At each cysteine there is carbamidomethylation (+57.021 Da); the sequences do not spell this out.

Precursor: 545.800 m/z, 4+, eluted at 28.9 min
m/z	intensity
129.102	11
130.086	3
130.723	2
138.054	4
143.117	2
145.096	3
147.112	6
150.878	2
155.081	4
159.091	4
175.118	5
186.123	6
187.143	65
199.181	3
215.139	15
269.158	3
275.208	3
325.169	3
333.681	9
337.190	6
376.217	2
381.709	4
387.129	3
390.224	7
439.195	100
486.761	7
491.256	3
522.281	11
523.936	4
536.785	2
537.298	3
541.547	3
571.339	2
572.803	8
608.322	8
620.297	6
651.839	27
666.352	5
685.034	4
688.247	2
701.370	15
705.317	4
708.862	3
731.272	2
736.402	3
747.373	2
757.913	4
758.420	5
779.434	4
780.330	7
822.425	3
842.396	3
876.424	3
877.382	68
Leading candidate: KGTIHEIVSATALADRPSASR
Confidence in the match: high
Close rivals: none found
Chemical formula: C92H158N30O31
Monoisotopic mass: 2179.1709 Da
Matched intensity: 29%
Cleavages seen: 11 of 20
Species: Caenorhabditis elegans
Observed mass: 2179.171 Da
Annotated peaks: y1+ = 175.118; y6++ = 337.190; y9++ = 486.761; y10++ = 522.281; y11++ = 572.803; y12++ = 608.322; y13++ = 651.839; y14++ = 701.370; y15++ = 757.913; y16++ = 822.425; b2+ = 186.123; b5++ = 269.158; b6+ = 666.352; b6++ = 333.681; b7+ = 779.434; b7++ = 390.224; y8-NH3+ = 842.396; b6-NH3++ = 325.169; b7-NH3++ = 381.709; parent-NH3++++ = 541.547; y15++ isotope = 758.420

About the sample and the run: Sample organism: Caenorhabditis elegans. Recorded for this sample: material: embryos; treatment: heat stress (26 °C); extract: GFP-Trap immunoprecipitation. Protein digestion was performed with trypsin. The mass spectrometer used was Orbitrap Exploris 480, with HCD as the fragmentation method.